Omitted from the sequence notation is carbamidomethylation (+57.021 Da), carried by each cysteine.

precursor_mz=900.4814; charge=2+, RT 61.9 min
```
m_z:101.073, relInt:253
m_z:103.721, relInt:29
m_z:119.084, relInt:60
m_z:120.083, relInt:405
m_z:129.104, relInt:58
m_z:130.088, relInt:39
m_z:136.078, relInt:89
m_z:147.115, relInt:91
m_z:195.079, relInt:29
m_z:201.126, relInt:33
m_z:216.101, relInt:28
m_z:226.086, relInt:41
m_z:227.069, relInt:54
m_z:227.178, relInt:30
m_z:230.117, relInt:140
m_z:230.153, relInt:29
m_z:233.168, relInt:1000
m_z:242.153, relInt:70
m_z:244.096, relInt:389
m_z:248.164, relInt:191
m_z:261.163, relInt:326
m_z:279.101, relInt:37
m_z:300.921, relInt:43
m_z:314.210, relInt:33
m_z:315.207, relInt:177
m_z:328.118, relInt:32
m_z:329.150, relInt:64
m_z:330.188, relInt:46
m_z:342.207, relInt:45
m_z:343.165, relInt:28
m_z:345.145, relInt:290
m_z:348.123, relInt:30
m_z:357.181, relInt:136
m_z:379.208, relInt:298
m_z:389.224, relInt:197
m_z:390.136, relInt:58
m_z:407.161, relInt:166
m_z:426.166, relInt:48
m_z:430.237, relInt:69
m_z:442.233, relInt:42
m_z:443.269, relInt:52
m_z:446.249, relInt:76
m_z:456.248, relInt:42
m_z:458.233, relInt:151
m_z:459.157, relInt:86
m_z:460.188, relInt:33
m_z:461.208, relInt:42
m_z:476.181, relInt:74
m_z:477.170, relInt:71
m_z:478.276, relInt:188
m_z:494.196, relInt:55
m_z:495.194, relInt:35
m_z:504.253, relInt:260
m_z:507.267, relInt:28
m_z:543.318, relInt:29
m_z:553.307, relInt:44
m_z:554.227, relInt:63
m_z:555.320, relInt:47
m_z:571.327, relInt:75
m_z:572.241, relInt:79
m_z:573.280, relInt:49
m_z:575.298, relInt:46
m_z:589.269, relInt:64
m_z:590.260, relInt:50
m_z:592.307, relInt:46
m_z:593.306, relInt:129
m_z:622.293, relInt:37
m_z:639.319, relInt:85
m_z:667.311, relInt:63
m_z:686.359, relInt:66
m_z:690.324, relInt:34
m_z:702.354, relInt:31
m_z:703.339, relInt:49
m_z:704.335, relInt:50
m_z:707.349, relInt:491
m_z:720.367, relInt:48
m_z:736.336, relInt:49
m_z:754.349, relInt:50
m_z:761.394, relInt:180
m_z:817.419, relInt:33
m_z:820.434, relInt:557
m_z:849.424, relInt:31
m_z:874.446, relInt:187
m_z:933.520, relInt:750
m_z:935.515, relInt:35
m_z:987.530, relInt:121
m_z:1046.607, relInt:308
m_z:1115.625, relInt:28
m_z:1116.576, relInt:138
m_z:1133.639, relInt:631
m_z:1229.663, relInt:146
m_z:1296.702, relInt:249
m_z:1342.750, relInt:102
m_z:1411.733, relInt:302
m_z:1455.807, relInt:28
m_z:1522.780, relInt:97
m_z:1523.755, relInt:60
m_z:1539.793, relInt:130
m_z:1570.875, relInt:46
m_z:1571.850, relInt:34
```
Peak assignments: 147.12 [y1]; 248.16 [y2]; 379.21 [y3]; 478.28 [y4]; 593.31 [y5]; 707.35 [y6]; 820.43 [y7]; 933.52 [y8]; 1046.61 [y9]; 1133.64 [y10]; 1296.70 [y11]; 1411.73 [y12]; 1539.79 [y13]; 261.16 [b2]; 389.22 [b3]; 504.25 [b4]; 667.31 [b5]; 754.35 [b6]; 129.10 [y1-H2O]; 130.09 [y1-NH3]; 230.15 [y2-H2O]; 575.30 [y5-H2O]; 690.32 [y6-NH3]; 1115.63 [y10-H2O]; 761.39 [y13-H2O++]; 736.34 [b6-H2O]; 849.42 [b7-H2O]; 233.17 [a2]; 639.32 [a5]; 201.13 [int SI]; 216.10 [int QD-CO]; 227.18 [int IL]; 242.15 [int IQ]; 244.10 [int QD]; 279.10 [int DY]; 314.21 [int SIL]; 329.15 [int NDV]; 343.17 [int IND]; 357.18 [int IQD]; 407.16 [int QDY]; 442.23 [int INDV]; 456.25 [int LIND]; 494.20 [int QDYS]; 101.07 [Imm-Q]; 120.08 [Imm-F]; 136.08 [Imm-Y]
Best match: FIQDYSILINDVMTK
Certainty: secure, 99%
Modifications: none; Theoretical neutral mass: 1798.9175 Da; Precursor error: +17.1 ppm; Explained intensity: 70%; Backbone bonds with an ion: 13 of 14; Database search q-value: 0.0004; Observed mass: 1798.948 Da
Likely also present: TQDILLEIGLEEMPAK, 2+, precursor 900.49. Ions: 230.12 [b2]; 315.21 [y3]; 345.15 [b3]; 446.25 [y4]; 458.23 [b4]; 704.34 [y6]; 817.42 [y7]; 874.45 [y8]; 987.53 [y9]; 1116.58 [y10]; 1229.66 [y11]; 1342.75 [y12]

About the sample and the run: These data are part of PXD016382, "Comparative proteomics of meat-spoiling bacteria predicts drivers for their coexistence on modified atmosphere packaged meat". Digested with trypsin. Peptides were fragmented with HCD and the spectra were recorded on Q Exactive HF-X.